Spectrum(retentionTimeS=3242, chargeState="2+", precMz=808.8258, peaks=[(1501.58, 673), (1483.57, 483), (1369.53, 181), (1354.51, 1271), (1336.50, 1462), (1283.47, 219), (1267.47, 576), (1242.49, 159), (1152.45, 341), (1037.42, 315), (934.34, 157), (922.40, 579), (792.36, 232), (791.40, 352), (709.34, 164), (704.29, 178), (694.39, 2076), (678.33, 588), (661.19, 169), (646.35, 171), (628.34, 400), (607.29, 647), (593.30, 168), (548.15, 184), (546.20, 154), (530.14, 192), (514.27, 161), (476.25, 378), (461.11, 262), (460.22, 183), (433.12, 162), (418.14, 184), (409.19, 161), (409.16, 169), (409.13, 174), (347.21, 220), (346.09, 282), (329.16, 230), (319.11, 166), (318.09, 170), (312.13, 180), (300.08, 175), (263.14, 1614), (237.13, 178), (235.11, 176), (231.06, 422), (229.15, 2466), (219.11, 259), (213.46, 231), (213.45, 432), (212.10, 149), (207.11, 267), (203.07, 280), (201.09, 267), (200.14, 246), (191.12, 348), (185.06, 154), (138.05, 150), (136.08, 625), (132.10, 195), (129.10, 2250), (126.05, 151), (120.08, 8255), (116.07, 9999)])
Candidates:
- FAKEMAEDDDDSFP (prob. 0.99)
PTMs: none | Molecular formula: C69H97N15O28S | Intensity explained: 70% | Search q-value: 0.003
Labelled peaks:
- y1, 116.07
- immonium F, 120.08
- y2, 263.14
- b12-H2O, 1336.50
- b12, 1354.51
- b13, 1501.58
- b5, 607.29
- b6, 678.33
- b8, 922.40
- b11, 1267.47
- b13-H2O, 1483.57
- int DD, 231.06
- b4, 476.25
- a2, 191.12
- b10, 1152.45
- b9, 1037.42
- int DDD, 346.09
- int DS, 203.07
- int AE, 201.09
- int SF-CO, 207.11
- int DDDD, 461.11
- b2, 219.11
- int AK, 200.14
- b3, 347.21
- int AKEM, 460.22
- int SF, 235.11
- int DDS-H2O, 300.08
- int DDS, 318.09
- int DDDS, 433.12
- int DS-H2O, 185.06

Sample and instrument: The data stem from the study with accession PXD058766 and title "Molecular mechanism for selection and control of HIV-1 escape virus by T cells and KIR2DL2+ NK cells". The study covers Homo sapiens and Human immunodeficiency virus 1. The sample: strain: CD4.221-C*12:02; material: B lymphoblastoid cells; treatment: HIV-1 NL4-3 PolV472A infection; genotype: virus Pol V472A mutant; time: 3 days post infection; extract: HLA class I peptides (W6/32 immunoprecipitation); fraction: odd fraction pool. The samples were not digested with a protease. These spectra were measured on Q Exactive HF.